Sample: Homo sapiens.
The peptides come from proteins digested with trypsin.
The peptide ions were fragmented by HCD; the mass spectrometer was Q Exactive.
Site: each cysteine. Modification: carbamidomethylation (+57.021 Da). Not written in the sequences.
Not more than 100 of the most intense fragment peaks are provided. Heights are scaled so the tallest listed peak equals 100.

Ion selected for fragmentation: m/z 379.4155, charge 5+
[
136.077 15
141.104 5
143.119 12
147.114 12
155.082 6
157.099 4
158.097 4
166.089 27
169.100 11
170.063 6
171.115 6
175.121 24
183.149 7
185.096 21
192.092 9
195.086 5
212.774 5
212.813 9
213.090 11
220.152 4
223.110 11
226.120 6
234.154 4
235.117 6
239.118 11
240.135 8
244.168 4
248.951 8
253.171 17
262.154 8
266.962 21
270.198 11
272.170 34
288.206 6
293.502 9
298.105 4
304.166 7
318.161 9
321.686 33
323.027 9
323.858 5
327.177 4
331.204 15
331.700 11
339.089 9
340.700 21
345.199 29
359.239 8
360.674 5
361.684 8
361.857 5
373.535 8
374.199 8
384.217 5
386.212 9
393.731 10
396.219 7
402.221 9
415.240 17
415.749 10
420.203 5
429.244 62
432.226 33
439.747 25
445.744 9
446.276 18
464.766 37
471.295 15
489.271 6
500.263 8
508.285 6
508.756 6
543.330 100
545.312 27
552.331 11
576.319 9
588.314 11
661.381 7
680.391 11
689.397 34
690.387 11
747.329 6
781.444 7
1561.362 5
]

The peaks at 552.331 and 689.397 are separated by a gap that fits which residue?
The step is 137.066; histidine (H) has residue mass 137.059 and matches it.

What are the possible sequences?
IRPGQHPAASPTHPSAIR - 99%

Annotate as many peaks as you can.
{"PA-CO internal": 141.104, "PG internal": 155.082, "SP-CO internal": 157.099, "PA internal": 169.100, "y1": 175.121, "SP internal": 185.096, "TH internal": 239.118, "PAA internal": 240.135, "b2-NH3": 253.171, "b2": 270.198, "y5^2+": 272.170, "y2": 288.206, "y8^3+": 293.502, "y6^2+": 340.700, "b6^2+": 345.199, "y3": 359.239, "b7^2+": 393.731, "y12^3+": 402.221, "PGQH internal": 420.203, "b8^2+": 429.244, "y8^2+": 439.747, "y4": 446.276, "b9^2+": 464.766, "b10^2+": 508.285, "y5": 543.330, "b5": 552.331, "y6": 680.391, "b6": 689.397, "y7": 781.444}

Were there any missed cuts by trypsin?
No site was missed.

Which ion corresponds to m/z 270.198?
The ion b2 gives the peak at m/z 270.198; it corresponds to the first 2 residues (IR), charge 1+.